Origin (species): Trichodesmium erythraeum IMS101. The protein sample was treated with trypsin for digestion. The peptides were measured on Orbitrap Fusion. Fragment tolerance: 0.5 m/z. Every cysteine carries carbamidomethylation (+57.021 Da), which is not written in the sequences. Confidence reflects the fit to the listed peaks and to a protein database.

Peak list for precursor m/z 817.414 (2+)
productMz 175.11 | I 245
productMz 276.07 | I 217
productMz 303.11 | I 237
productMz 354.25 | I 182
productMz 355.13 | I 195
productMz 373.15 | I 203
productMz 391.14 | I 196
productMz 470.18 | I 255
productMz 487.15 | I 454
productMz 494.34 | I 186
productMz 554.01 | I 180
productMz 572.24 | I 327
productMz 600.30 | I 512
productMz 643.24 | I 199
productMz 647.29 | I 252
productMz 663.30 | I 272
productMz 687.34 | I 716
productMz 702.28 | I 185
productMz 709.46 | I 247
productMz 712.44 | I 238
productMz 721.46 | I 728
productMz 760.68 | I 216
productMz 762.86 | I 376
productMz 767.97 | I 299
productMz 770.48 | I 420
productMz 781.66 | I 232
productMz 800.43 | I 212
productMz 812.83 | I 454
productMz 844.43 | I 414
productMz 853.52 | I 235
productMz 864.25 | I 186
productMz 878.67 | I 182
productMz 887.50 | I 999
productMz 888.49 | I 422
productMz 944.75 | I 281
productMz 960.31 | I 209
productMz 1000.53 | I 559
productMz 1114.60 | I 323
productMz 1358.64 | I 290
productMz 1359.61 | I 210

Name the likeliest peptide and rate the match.
1. FQDENISLSLPSQR (secure, 99%)

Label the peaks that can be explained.
887.50 is y8, 687.34 is y6, 1000.53 is y9, 600.30 is y5, 487.15 is y4, 888.49 is y8 M+1, 1114.60 is y10, 1358.64 is y12, 470.18 is y4-NH3, 175.11 is y1, 303.11 is y2, 276.07 is b2, 800.43 is y7, 1359.61 is y12 M+1, 373.15 is b3-H2O or y3-NH3, 391.14 is b3

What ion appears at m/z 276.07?
The ion b2 accounts for m/z 276.07: the first 2 residues (FQ), charge 1+.

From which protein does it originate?
Radical SAM (Tery_0485, Q118Y3), residues 332 to 345.

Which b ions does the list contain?
b2 and b3.